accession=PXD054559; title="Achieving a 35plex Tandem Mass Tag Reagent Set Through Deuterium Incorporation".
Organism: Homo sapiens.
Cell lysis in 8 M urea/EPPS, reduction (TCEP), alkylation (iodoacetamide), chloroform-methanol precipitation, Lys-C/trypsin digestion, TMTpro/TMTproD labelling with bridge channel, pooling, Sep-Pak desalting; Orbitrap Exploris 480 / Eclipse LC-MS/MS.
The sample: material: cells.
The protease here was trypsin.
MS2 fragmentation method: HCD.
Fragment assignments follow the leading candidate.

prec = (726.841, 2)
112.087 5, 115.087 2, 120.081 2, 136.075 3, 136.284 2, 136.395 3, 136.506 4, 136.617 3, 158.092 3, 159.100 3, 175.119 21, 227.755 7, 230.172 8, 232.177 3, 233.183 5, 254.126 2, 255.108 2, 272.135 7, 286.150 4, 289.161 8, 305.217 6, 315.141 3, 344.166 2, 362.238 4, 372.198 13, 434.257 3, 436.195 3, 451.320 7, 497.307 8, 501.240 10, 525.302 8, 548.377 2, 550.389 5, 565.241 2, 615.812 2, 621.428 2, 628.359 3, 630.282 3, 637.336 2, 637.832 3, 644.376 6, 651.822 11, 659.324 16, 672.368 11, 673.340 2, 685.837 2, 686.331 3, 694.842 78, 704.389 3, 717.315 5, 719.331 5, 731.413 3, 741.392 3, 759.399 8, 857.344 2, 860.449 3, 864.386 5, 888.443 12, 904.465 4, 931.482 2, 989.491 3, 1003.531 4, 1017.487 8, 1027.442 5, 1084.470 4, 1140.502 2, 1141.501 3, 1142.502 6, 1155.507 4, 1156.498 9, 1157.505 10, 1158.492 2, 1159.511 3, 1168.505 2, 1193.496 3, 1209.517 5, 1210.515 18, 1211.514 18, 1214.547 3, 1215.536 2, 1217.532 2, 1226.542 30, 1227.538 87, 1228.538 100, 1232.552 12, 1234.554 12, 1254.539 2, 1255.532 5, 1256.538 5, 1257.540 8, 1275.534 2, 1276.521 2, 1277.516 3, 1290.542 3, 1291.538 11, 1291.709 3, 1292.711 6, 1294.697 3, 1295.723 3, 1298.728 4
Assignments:
112.087: immonium R-NH3
120.081: immonium F
136.075: immonium Y
158.092: y1-NH3
175.119: y1
272.135: y2-NH3
289.161: y2
305.217: whole tag
362.238: b1
372.198: y3-CH4SO
436.195: y3
497.307: a2
501.240: y4-CH4SO
525.302: b2
565.241: y4
630.282: y5-CH4SO
644.376: a3
672.368: b3
694.842: p-CH4SO^2+
717.315: y6-CH4SO
741.392: b4-H2O
759.399: b4
860.449: a5
864.386: y7-CH4SO
888.443: b5
989.491: a6
1017.487: b6
1027.442: y8-CH4SO
Peptide candidates:
* [TMTpro]-GYFSEEM[Oxidation]NR, probability 0.90
Modified residues: a TMTpro tag on the N-terminus and oxidation on M7 | Molecular formula: C56[13C]7H94N14[15N]2O21S | Bonds covered: 8 of 8 | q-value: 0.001 | From protein: Plectin (PLEC, Q15149) | Residues: 3629-3637 | Neutral mass: 1451.667 Da